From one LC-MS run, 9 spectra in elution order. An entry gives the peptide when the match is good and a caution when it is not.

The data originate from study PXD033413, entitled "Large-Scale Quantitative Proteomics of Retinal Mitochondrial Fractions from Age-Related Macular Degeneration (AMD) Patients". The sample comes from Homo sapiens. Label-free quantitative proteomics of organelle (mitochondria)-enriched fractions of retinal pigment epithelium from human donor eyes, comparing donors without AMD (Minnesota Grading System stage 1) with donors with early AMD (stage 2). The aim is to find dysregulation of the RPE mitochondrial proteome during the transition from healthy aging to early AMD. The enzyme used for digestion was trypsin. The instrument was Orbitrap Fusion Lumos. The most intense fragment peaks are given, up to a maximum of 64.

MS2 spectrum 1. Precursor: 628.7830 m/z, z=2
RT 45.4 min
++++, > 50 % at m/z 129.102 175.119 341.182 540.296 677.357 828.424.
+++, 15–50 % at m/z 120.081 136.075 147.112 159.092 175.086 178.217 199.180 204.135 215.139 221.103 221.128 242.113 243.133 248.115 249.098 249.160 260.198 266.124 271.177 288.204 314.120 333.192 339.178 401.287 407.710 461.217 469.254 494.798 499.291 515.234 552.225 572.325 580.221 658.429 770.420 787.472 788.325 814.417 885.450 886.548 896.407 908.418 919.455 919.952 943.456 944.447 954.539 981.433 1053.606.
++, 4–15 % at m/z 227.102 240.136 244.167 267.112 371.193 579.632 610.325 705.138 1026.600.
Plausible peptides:
* C(+39.99)AVEHHAFFR, 70%
* something else, 30%
Observed mass: 1255.551 Da
Ions assigned:
m/z 120.081: imm F
m/z 175.119: y1
m/z 314.120: b3
m/z 339.178: y5++
m/z 407.710: y6++
m/z 469.254: y3
m/z 540.296: y4
m/z 552.225: a5
m/z 580.221: b5
m/z 677.357: y5
m/z 788.325: b7
m/z 814.417: y6
m/z 943.456: y7

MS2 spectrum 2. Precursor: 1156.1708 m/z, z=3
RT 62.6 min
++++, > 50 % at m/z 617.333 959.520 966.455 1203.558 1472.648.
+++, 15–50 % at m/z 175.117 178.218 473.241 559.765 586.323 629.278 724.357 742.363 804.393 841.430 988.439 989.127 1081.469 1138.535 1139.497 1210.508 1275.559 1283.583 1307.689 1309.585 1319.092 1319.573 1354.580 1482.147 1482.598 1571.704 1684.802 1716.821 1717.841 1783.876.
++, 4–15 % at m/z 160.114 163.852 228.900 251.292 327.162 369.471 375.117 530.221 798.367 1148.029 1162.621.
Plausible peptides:
* DGSDEPGTAAC(+57.02)PN(-17.03)GSFHC(+57.02)TNTGYKPLYIPSNR, 30%
* something else, 70%
Observed mass: 3465.491 Da
Ions assigned:
m/z 175.117: y1
m/z 327.162: internal PGTA
m/z 375.117: b4
m/z 473.241: y4
m/z 586.323: y5
m/z 617.333: y10-NH3++
m/z 959.520: y8
m/z 1203.558: y21++
m/z 1283.583: y22++
m/z 1307.689: y11
m/z 1319.092: y23++
m/z 1482.147: y27++
m/z 1783.876: y15

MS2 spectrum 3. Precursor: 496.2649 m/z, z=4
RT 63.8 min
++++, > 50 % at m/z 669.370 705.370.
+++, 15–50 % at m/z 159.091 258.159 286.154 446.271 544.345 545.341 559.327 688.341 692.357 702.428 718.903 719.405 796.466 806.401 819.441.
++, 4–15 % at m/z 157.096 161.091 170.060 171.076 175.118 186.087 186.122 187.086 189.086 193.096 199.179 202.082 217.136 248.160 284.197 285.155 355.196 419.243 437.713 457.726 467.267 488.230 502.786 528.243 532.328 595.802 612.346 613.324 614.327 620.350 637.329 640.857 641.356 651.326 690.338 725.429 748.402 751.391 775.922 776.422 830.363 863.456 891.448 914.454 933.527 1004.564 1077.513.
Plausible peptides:
* GVTSSNVGYLAHAIHQVTK, 99%
Chemical formula: C87H140N26O27
Bonds covered: 13 of 18
Protein's organism: Homo sapiens
Observed mass: 1981.030 Da
Stretches of unproven order: G1-V2, T3-S4, H15-V17, T18-K19
Ions assigned:
m/z 157.096: b2
m/z 248.160: y2
m/z 467.267: y8++
m/z 502.786: y9++
m/z 528.243: b6-H2O
m/z 559.327: y10++
m/z 612.346: y5
m/z 640.857: y11++
m/z 641.356: y11++ isotope
m/z 669.370: y12++
m/z 718.903: y13++
m/z 719.405: y13++ isotope
m/z 725.429: y6
m/z 775.922: y14++
m/z 796.466: y7
m/z 819.441: y15++
m/z 933.527: y8
m/z 1004.564: y9

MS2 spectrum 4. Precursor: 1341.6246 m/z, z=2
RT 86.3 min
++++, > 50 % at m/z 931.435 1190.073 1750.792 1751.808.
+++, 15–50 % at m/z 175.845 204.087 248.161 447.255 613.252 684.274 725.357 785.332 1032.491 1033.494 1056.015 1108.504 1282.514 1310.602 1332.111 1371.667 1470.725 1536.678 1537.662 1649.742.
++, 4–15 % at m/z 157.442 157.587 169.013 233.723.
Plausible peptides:
* HFSQTSRSTTPANLDSESEHFFR selected as M+1, 25%
* something else, 75%
Observed mass: 2681.235 Da (M+1 peak)
Ions assigned:
m/z 931.435: b8
m/z 1032.491: b9
m/z 1033.494: b9 isotope
m/z 1190.073: y21-H2O++
m/z 1332.111: precursor-H2O++
m/z 1649.742: y14
m/z 1750.792: y15
m/z 1751.808: y15 isotope

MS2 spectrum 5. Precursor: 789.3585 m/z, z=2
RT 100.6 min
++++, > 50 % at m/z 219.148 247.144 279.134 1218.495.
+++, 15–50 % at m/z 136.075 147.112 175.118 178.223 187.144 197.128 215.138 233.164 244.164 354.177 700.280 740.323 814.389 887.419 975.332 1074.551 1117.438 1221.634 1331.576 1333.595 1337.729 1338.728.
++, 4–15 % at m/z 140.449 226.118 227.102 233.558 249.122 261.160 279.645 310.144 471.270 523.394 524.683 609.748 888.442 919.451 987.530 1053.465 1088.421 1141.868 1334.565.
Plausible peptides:
* VFITDDFHD(-18.01)MMPK, 75%
* something else, 25%
Observed mass: 1576.702 Da
Ions assigned:
m/z 147.112: y1
m/z 187.144: internal IT-CO
m/z 197.128: internal IT-H2O
m/z 215.138: internal IT
m/z 219.148: a2
m/z 233.164: internal FI-CO
m/z 244.164: y2
m/z 247.144: b2
m/z 261.160: internal FI
m/z 609.748: y10++
m/z 740.323: y6
m/z 1117.438: y9
m/z 1218.495: y10
m/z 1331.576: y11
m/z 1334.565: b11

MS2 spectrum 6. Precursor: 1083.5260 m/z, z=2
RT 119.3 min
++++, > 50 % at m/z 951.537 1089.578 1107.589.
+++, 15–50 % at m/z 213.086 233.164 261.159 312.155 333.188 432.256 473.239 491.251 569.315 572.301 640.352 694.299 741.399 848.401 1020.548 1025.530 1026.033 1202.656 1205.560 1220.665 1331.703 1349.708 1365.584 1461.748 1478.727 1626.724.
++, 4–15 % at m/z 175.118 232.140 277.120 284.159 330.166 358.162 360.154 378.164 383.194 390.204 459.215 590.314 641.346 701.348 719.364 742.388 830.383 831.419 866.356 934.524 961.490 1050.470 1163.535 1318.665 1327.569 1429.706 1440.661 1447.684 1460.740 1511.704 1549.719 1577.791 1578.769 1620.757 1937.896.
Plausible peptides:
* LFETVEELSS(+79.97)PLTAHVTGR, 99%
Chemical formula: C92H149N24O34P
Bonds covered: 15 of 18
Protein's organism: Homo sapiens
Observed mass: 2165.037 Da
Stretches of unproven order: L1-F2, S9-S10, P11-L12
Ions assigned:
m/z 175.118: y1
m/z 232.140: y2
m/z 233.164: a2
m/z 261.159: b2
m/z 277.120: internal FE
m/z 312.155: internal ETV-H2O
m/z 330.166: internal ETV
m/z 333.188: y3
m/z 358.162: internal VEE
m/z 360.154: internal FET-H2O
m/z 378.164: internal FET
m/z 390.204: b3
m/z 432.256: y4
m/z 473.239: b4-H2O
m/z 491.251: b4
m/z 569.315: y5
m/z 572.301: b5-H2O
m/z 590.314: b5
m/z 640.352: y6
m/z 701.348: b6-H2O
m/z 719.364: b6
m/z 741.399: y7
m/z 830.383: b7-H2O
m/z 848.401: b7
m/z 934.524: y9-NH3
m/z 951.537: y9
m/z 961.490: b8
m/z 1020.548: y10-H3PO4
m/z 1107.589: y11-H3PO4
m/z 1205.560: y11
m/z 1220.665: y12-H3PO4
m/z 1318.665: y12
m/z 1349.708: y13-H3PO4
m/z 1429.706: y13-H2O
m/z 1447.684: y13

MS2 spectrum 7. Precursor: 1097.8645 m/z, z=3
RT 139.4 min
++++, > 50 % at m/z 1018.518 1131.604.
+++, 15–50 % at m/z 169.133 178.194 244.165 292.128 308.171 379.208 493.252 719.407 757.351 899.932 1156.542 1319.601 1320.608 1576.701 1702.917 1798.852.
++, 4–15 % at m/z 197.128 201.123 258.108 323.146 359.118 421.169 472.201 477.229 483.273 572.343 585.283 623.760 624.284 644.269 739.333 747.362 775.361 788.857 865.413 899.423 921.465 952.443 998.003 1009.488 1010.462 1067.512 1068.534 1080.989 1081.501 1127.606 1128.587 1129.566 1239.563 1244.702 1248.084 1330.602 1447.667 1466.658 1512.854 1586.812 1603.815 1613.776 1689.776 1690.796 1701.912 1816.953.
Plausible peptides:
* VFVHGD(-18.01)DLSGFYQEIDENILPSDFGGTLPK, 40%
* VFVHGDD(-18.01)LSGFYQEIDENILPSDFGGTLPK, 40%
* something else, 20%
Protein's organism: Homo sapiens
Observed mass: 3290.572 Da
Ions assigned for the leading candidate:
m/z 201.123: internal LS
m/z 244.165: y2
m/z 258.108: internal QE
m/z 292.128: internal YQ
m/z 359.118: internal DEN
m/z 421.169: internal YQE
m/z 472.201: internal IDEN
m/z 483.273: b4
m/z 572.343: y6
m/z 719.407: y7
m/z 788.857: b14++
m/z 865.413: b8
m/z 921.465: y9
m/z 952.443: b9
m/z 1009.488: b10
m/z 1018.518: y10
m/z 1068.534: y19++
m/z 1080.989: b19++
m/z 1131.604: y11
m/z 1156.542: b11
m/z 1244.702: y12
m/z 1319.601: b12
m/z 1320.608: b12 isotope
m/z 1447.667: b13
m/z 1576.701: b14
m/z 1689.776: b15

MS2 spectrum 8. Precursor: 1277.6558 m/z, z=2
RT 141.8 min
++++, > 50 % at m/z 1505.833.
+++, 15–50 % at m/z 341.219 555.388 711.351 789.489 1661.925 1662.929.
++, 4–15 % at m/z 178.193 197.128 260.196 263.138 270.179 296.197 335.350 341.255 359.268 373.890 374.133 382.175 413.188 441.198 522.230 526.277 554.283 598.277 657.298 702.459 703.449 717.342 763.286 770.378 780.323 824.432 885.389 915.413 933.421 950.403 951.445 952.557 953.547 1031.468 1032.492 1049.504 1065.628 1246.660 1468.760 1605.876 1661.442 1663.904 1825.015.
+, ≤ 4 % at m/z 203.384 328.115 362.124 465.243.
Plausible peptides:
* GVISDGNSYGVPDDLLYSFPVVIK, 90%
Chemical formula: C118H180N26O37
Bonds covered: 10 of 23
Protein's organism: Homo sapiens
Observed mass: 2553.297 Da
Stretches of unproven order: G1-I3, S4-Y9, G10-V11, P12-L15, P20-V21, I23-K24
Ions assigned:
m/z 197.128: internal VP
m/z 260.196: y2
m/z 270.179: b3
m/z 296.197: internal PVV
m/z 328.115: internal PDD
m/z 341.255: y3-H2O
m/z 359.268: y3
m/z 374.133: internal SDGN
m/z 441.198: internal PDDL
m/z 554.283: internal PDDLL
m/z 555.388: y5
m/z 702.459: y6
m/z 789.489: y7
m/z 952.557: y8
m/z 1031.468: b11-H2O
m/z 1049.504: b11
m/z 1065.628: y9
m/z 1505.833: y13
m/z 1661.925: y15
m/z 1662.929: y15 isotope

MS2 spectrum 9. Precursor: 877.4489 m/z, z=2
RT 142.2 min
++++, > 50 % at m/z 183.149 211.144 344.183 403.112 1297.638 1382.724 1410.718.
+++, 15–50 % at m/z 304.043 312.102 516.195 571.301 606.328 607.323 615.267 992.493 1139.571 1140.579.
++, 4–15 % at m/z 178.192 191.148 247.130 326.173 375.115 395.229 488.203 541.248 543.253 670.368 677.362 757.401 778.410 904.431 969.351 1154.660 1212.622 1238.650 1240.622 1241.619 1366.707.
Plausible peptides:
* RLWDVSC(+57.02)D(-18.01)LLGLPID, 85%
* something else, 15%
Chemical formula: C79H124N20O23S
Bonds covered: 7 of 14
Protein's organism: Homo sapiens
Observed mass: 1752.883 Da
Stretches of unproven order: R1-D4, C7-L10, I14-D15
Ions assigned:
m/z 247.130: y2
m/z 326.173: y3-H2O
m/z 344.183: y3
m/z 571.301: b4
m/z 670.368: b5
m/z 757.401: b6
m/z 1212.622: a10
m/z 1240.622: b10
m/z 1241.619: b10 isotope
m/z 1297.638: b11
m/z 1382.724: a12
m/z 1410.718: b12